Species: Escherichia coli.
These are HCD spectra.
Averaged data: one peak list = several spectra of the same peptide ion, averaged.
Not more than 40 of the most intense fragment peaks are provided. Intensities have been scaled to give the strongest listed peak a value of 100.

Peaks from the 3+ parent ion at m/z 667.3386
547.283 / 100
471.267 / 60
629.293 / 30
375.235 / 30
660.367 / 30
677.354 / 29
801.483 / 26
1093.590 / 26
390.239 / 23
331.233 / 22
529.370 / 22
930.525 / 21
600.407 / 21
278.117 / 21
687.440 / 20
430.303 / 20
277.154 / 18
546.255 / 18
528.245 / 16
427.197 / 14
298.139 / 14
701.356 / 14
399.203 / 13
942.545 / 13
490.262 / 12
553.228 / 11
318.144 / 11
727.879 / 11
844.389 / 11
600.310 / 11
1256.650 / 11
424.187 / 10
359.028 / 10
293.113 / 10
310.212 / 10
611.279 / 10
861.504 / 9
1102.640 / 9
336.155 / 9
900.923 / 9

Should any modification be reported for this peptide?
Yes, the following: cyclisation to pyroglutamate on Q1.

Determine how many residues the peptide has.
The peptide has 18 residues.

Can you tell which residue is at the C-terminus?
Lysine [K].

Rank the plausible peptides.
  Q[Gln->pyro-Glu]VSFTTPYYENSAVVIAK | firm, 99%

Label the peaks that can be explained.
ion	m/z
y3 +IAK	331.233
y4 +V	430.303
y5 +V	529.370
y6 +A	600.407
y7 +S	687.440
y8 +N	801.483
y9 +E	930.525
y10 +Y	1093.590
y11 +Y	1256.650
y12^2 +P	677.354
y13^2 +T	727.879
b3 +Q[Gln->pyro-Glu]VS	298.139
b5 +FT	546.255
b4-H2O	427.197
b5-H2O	528.245
b6-H2O	629.293
internal YE	293.113
internal SFT-H2O	318.144
internal SFT	336.155
internal PYY	424.187
internal PYYE	553.228